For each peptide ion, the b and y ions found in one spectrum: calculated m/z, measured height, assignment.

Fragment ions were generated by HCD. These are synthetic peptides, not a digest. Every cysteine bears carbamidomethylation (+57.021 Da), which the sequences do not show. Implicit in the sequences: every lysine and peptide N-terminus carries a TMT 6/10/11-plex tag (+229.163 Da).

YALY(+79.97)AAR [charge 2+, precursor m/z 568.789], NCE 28
175.119 999 y1
246.156 50 y2
317.193 70 y3
393.234 440 b1
464.271 250 b2
577.355 200 b3
673.307 140 y5
744.344 430 y6
820.384 180 b4
891.422 310 b5
962.459 659 b6

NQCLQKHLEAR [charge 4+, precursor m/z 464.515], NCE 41
175.119 999 y1
246.156 599 y2
313.174 90 y5^2+
328.205 30 y6^3+
344.213 500 b1
375.199 220 y3
472.272 679 b2
488.283 420 y4
491.803 170 y6^2+
537.301 90 b9^3+
555.833 160 y7^2+
612.375 80 y8^2+
615.855 120 b6^2+
625.342 360 y5
632.302 480 b3
692.390 60 y9^2+
745.386 140 b4
873.445 110 b5

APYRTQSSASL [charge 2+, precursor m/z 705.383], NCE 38
132.102 130 y1
219.134 380 y2
290.171 30 y3
301.207 999 b1
398.260 30 b2
409.740 70 b5^2+
473.769 80 b6^2+
517.285 70 b7^2+
555.283 20 y10^2+
560.801 230 b8^2+
561.323 220 b3
596.320 290 b9^2+
639.836 360 b10^2+
693.341 10 y7
717.424 20 b4
818.472 20 b5
849.442 30 y8
1012.506 30 y9
1033.563 10 b7
1109.559 719 y10
1120.595 40 b8
1191.632 40 b9

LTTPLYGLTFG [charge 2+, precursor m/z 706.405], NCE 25
223.108 500 y2
324.155 371 y3
343.254 29 b1
437.239 14 y4
444.302 29 b2
494.261 14 y5
545.350 428 b3
657.324 57 y6
755.486 984 b5
867.461 14 y8
918.550 727 b6
975.571 999 b7
1088.655 642 b8
1189.703 328 b9

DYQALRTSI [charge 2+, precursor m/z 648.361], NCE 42
132.102 100 y1
219.134 190 y2
320.182 20 y3
345.197 739 b1
476.283 90 y4
488.774 220 b6^2+
508.260 380 b2
539.298 70 b7^2+
582.814 170 b8^2+
589.367 90 y5
636.319 989 b3
660.404 140 y6
707.356 999 b4
788.462 110 y7
820.440 350 b5
951.526 609 y8

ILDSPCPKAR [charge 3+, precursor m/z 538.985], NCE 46
175.119 569 y1
246.156 70 y2
343.254 470 b1
350.737 90 y4^2+
430.752 20 y5^2+
456.338 220 b2
479.279 110 y6^2+
522.795 280 y7^2+
571.365 999 b3
580.308 30 y8^2+
603.414 20 y3
636.850 40 y9^2+
658.397 470 b4
700.467 160 y4
720.918 20 b9^2+
755.450 20 b5
860.497 60 y5
915.481 70 b6
957.550 110 y6
1044.582 130 y7
1159.609 50 y8
1272.693 50 y9